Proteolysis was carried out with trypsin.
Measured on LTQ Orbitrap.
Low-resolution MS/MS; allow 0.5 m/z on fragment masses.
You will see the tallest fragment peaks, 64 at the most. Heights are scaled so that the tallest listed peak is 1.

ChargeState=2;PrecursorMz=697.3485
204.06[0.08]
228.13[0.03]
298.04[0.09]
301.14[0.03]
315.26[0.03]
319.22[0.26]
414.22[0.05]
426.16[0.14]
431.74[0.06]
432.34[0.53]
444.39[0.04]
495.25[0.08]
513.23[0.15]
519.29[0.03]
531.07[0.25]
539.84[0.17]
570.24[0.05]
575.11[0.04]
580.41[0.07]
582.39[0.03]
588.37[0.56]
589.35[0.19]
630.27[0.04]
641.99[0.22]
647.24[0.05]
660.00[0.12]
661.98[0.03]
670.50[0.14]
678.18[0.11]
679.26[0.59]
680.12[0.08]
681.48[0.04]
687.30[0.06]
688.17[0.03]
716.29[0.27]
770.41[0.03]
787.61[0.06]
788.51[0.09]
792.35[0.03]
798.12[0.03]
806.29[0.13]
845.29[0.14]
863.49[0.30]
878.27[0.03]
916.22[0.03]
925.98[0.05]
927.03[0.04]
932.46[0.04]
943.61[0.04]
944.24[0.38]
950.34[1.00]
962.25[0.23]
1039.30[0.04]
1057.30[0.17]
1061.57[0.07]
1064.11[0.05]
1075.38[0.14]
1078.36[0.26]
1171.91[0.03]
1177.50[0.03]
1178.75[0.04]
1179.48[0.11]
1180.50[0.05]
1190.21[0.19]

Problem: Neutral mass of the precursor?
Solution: The value is 1392.682 Da, the product of (m/z − 1.00728) and 2.

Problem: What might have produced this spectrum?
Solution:
- ESVQSFQGVLDGK | 99%

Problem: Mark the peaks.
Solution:
ion	m/z
y9+	950.34
y6+	588.37
y8++ or y4+	432.34
b9-H2O+	944.24
y8+	863.49
y7+	716.29
y3+	319.22
y10+	1078.36
b5+ or y5+	531.07
b9+	962.25
b11+	1190.21
b10-H2O+	1057.30
y10++	539.84
b5-H2O+ or y5-H2O+	513.23
b10+	1075.38
b4-H2O+	426.16
b8-H2O+ or y8-H2O+	845.29
b7+	806.29
b6-H2O+	660.00
b6+	678.18
b3-H2O+	298.04
y2+	204.06
y4-H2O+	414.22
y6-H2O+	570.24
y9-H2O+	932.46
y11+	1177.50
y3-H2O+	301.14

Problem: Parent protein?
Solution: ATP synthase subunit beta (Os01g0685800, Q0JKB4), residues 514 to 526 (shared; other genes: 3).

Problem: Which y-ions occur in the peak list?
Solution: y2, y3, y6, y7, y8, y9, y10 and y11.

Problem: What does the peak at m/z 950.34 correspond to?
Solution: That's y9+ at m/z 950.34, in other words the last 9 residues (SFQGVLDGK), charge 1+.